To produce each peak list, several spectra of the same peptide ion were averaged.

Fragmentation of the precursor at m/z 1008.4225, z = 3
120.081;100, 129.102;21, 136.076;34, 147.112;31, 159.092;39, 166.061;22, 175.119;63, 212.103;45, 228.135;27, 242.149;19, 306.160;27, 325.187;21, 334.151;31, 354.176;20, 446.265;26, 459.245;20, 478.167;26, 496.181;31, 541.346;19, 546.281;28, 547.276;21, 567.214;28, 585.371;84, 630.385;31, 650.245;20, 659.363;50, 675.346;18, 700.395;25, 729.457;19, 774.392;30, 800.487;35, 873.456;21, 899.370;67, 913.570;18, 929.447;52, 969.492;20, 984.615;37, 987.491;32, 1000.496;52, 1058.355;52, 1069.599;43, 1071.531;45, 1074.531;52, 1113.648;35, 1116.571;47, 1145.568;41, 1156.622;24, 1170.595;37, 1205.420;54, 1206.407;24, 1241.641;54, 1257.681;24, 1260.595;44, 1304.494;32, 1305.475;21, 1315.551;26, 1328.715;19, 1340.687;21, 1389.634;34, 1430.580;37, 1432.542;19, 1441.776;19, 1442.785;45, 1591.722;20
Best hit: (fo)-HDGSAATC(cam)DDFVQAMEDASNVDLSHFR
Confidence: 60%
Also possible: HDGS(fo)AATC(cam)DDFVQAMEDASNVDLSHFR (40%)
Same sequence; the site is what is uncertain.
Organism: Escherichia coli
Explained peaks (best match): 120.08 [imm F], 175.12 [y1], 1205.42 [b11], 1058.36 [b10], 1074.53 [y9], 659.36 [y5], 1260.60 [y11], 1145.57 [y10], 1389.63 [y12], 987.49 [y8], 1304.49 [b12], 496.18 [b5], 774.39 [y6], 567.21 [b6], 546.28 [y4], 478.17 [b5-18], 1206.41 [b11 M+1], 166.06 [b1], 873.46 [y7], 969.49 [y8-18], 1591.72 [y14], 650.25 [b7-18], 459.25 [y3], 1432.54 [b13]

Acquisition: This sample is of Escherichia coli origin. The peptide ions were fragmented by HCD.